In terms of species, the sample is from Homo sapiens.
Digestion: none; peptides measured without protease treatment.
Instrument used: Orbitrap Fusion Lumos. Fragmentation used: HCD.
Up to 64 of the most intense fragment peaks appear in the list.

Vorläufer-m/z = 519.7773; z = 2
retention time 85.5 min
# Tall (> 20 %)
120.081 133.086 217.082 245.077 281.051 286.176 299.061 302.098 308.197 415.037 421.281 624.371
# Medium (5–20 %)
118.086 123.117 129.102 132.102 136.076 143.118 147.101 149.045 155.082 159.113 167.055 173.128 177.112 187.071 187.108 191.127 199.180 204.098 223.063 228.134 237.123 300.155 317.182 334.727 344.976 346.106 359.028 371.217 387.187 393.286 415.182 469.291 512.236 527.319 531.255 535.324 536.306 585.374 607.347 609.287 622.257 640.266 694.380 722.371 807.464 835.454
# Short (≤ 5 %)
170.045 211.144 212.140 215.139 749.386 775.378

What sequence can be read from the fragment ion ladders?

The precursor appears at m/z 519.7773 with charge 2+; its neutral mass is 1037.540 Da.

y ladder, starting at 19.018 for water plus a proton, read from the C-terminus:
y2 204.098: +185.080 = possibly A + N, or G + Q
y3 317.182: +113.084 = L/I
y5 527.319: +210.137 = possibly L/I + P
y6 624.371: +97.052 = P
From the last y ion to the whole peptide (MH+): 414.18 = an unread stretch

Start at 1.007 (a proton) and follow the b series from the N-terminus:
b2 245.077: +244.070 = possibly D + E, or M(+15.99) + P
b3 302.098: +57.021 = G
b4 415.182: +113.084 = L/I
b5 512.236: +97.054 = P
b6 609.287: +97.051 = P
b7 722.371: +113.084 = L/I
b8 835.454: +113.083 = L/I
From the last b ion to the whole peptide (MH+, less water): 185.08 = possibly A + N, or G + Q

Combined: [244.070]GLPPLL[185.080]. These steps give only the mass of each gap. Any L could be I.

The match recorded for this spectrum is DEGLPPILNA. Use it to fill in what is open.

- DE: calculated 244.070, observed 244.070
- NA: calculated 185.080, observed 185.080
The peptide's calculated mass is 1037.539 Da.

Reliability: 0.99
Peak assignments: 187.071 -> y2-NH3, 204.098 -> y2, 217.082 -> a2, 245.077 -> b2, 300.155 -> y3-NH3, 302.098 -> b3, 308.197 -> LPP internal, 317.182 -> y3, 387.187 -> a4, 415.182 -> b4, 421.281 -> LPPI internal, 512.236 -> b5, 527.319 -> y5, 535.324 -> PPILN internal, 607.347 -> y6-NH3, 609.287 -> b6, 624.371 -> y6, 694.380 -> a7, 722.371 -> b7, 807.464 -> a8, 835.454 -> b8